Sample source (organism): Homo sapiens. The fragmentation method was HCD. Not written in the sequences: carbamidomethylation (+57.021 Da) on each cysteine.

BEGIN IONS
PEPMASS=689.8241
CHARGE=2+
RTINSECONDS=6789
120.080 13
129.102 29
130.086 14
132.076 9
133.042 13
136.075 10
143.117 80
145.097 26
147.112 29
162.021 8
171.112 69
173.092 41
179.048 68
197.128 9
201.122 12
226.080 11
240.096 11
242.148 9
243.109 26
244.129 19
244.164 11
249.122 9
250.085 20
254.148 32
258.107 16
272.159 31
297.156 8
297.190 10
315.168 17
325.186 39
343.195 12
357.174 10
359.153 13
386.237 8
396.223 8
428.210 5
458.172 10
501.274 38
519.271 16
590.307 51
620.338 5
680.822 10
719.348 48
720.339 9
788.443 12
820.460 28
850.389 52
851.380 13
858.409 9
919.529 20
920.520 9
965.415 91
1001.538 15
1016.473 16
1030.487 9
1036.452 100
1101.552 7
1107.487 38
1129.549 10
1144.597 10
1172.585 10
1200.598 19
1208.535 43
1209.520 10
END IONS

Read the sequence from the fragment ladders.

Precursor record: m/z 689.8241 | charge 2+ | neutral mass 1377.634 Da.

y ladder (C-terminus first), start = water + proton (19.018):
y1 179.048: +160.030 = C(+57.02)
y2 250.085: +71.037 = A
y4 519.271: +269.186 = a gap that may be L/I + R (this step gives no order)
y5 590.307: +71.036 = A
y6 719.348: +129.041 = E
y7 850.389: +131.041 = M
y8 965.415: +115.026 = D
y9 1036.452: +71.037 = A
y10 1107.487: +71.035 = A
y11 1208.535: +101.048 = T
Remainder from the last y ion to MH+: 170.11 = a gap that may be A + V, or G + L/I (this step gives no order)

b series, N-terminal residue first, counted from a proton (1.007):
b2 171.112: +170.105 = a gap that may be A + V, or G + L/I (this step gives no order)
b3 272.159: +101.047 = T
b4 343.195: +71.036 = A
b? 1016.473: +673.278 = an unresolved gap
b? 1200.598: +184.125 = a gap that may be A + L/I (this step gives no order)
Mass difference, last b ion to MH+ minus H2O: 160.03 = C(+57.02)

Given the precursor mass, the b ion at 1016.473 and the y ion at 519.271 break bonds that are 156.10 apart: R
Given the precursor mass, the b ion at 1016.473 and the y ion at 250.085 break bonds that are 113.09 apart: L/I

Combined: <gap 170.105>TAADMEARLAC. These steps give only the mass of each gap. Each L may be isoleucine.

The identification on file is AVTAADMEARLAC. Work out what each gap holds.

The gap of 170.105 is AV, calculated 170.106.
Whole peptide: calculated 1377.638 Da, measured 1377.634.

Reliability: 99%
Assignments:
- y1+ +C, 179.048
- y2+ +A, 250.085
- y4+ +RL, 519.271
- y5+ +A, 590.307
- y6+ +E, 719.348
- y7+ +M, 850.389
- y8+ +D, 965.415
- y9+ +A, 1036.452
- y10+ +A, 1107.487
- y11+ +T, 1208.535
- b2+ +AV, 171.112
- b3+ +T, 272.159
- b4+ +A, 343.195
- b10+, 1016.473
- b12+ +LA, 1200.598
- b3-H2O+, 254.148
- b4-H2O+, 325.186
- b5-H2O+, 396.223
- a2+, 143.117
- a3+, 244.164
- precursor-H2O++, 680.822
- int(TA-CO), 145.097
- int(TA), 173.092
- int(VT), 201.122
- int(TAA), 244.129
- int(AAD), 258.107
- int(TAAD), 359.153
- immonium C(cam), 133.042